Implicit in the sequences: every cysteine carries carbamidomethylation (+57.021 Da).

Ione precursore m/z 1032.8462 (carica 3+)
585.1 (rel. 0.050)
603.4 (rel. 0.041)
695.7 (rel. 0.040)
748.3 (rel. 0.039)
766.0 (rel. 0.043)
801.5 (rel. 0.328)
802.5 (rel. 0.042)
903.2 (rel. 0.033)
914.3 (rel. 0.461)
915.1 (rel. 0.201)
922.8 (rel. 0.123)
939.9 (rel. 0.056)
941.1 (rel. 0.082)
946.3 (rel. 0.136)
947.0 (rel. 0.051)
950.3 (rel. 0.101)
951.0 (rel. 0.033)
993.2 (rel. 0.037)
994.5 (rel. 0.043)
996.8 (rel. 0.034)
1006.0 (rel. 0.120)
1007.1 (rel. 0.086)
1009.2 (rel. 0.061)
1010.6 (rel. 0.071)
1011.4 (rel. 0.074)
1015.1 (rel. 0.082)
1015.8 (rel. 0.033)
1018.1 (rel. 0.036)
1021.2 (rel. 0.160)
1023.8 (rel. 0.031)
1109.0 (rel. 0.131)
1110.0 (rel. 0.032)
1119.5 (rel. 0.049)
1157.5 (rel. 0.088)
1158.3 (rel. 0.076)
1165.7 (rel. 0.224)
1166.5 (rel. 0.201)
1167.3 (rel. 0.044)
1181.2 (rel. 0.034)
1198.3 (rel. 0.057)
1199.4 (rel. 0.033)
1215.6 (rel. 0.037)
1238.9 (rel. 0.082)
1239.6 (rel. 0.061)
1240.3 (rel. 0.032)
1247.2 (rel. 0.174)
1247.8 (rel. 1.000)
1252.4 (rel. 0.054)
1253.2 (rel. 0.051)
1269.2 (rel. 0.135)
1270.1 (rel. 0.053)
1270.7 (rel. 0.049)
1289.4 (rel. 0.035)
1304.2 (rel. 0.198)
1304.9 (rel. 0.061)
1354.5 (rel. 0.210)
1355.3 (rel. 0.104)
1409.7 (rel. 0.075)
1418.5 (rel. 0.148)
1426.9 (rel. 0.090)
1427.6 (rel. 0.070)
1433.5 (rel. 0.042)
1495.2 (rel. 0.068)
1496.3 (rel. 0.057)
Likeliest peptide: FLQTLYNM[+15.9949]GNAPEPNMTLMWNEKLPK
Confidence: 0.75
Other candidates: FLQTLYNMGNAPEPNM[+15.9949]TLMWNEKLPK (confidence 0.15); FLQTLYNMGNAPEPNMTLM[+15.9949]WNEKLPK (confidence 0.05)
These differ only in where the modification sits.
From protein: Formate acetyltransferase (C8U37_10680, A0A2T5IM95); Neutral mass: 3095.517 Da
Matched peaks for the leading candidate: 914.3 y7, 1158.3 y9 +LM, 801.5 y13^2, 950.3 y16^2 +APE, 1109.0 y19^2 +M[+15.9949]GN, 1165.7 y20^2 +N, 1247.8 y21^2 +Y, 1304.2 y22^2 +L, 1354.5 y23^2 +T, 766.0 b6, 1198.3 b10, 1269.2 b11 +A, 1426.9 b24^2, 585.1 b5-H2O, 1009.2 b8-H2O, 1238.9 y21-NH3^2 or y21-H2O^2, 915.1 y7 isotope, 1199.4 b10 isotope, 1270.1 b11 isotope

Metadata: This sample is of Trichococcus patagoniensis origin. Experimental condition: strain: DSM 18806T; material: cells; treatment: growth at 30 °C; extract: French press lysate, in-gel tryptic digest; fraction: gel slice a. The enzyme used for digestion was trypsin. Spectra were acquired by CID fragmentation; the instrument was LTQ Orbitrap. Expect fragment mass errors of up to 0.5 m/z.